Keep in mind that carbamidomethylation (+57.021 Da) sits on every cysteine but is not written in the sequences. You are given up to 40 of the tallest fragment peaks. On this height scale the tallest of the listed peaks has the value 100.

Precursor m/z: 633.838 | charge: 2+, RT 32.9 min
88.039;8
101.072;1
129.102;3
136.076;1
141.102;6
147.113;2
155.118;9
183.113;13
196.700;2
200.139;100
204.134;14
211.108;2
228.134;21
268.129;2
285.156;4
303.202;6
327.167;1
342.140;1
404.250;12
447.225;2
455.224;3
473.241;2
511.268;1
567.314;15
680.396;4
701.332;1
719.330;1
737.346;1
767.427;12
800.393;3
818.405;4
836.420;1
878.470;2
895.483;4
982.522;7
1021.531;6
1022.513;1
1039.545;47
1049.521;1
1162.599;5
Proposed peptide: NIGSQSIYTVGK
Assignment confidence: 99%
Close rivals: n/a
Monoisotopic mass: 1265.6616 Da
Cleavages seen: 10 of 11
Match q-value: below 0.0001
Protein: L-type lectin-like domain-containing protein (SMACR_02261, A0A8S8ZJP9)
Location: 113-124
Fragment ions: 200.14 a2 | 1039.55 y10 | 228.13 b2 | 567.31 y5 | 204.13 y2 | 767.43 y7 | 404.25 y4 | 982.52 y9 | 1021.53 y10-H2O | 303.20 y3 | 680.40 y6 | 285.16 b3 | 895.48 y8 | 129.10 y1-H2O | 211.11 b2-NH3 | 268.13 b3-NH3 | 878.47 y8-NH3 | 147.11 y1 | 511.27 y10-H2O²⁺ | 136.08 immonium Y | 1022.51 y10-NH3 | 101.07 immonium Q

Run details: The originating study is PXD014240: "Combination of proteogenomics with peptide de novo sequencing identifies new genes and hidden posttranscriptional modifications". Sample organism: Sordaria macrospora. Experimental condition: strain: R19027 (wild type); genotype: wild type; genome: PRJNA391581; material: mycelium; time: 7 days; medium: BMM liquid medium; method: trypsin digestion, pH 8. Proteolysis was carried out with trypsin.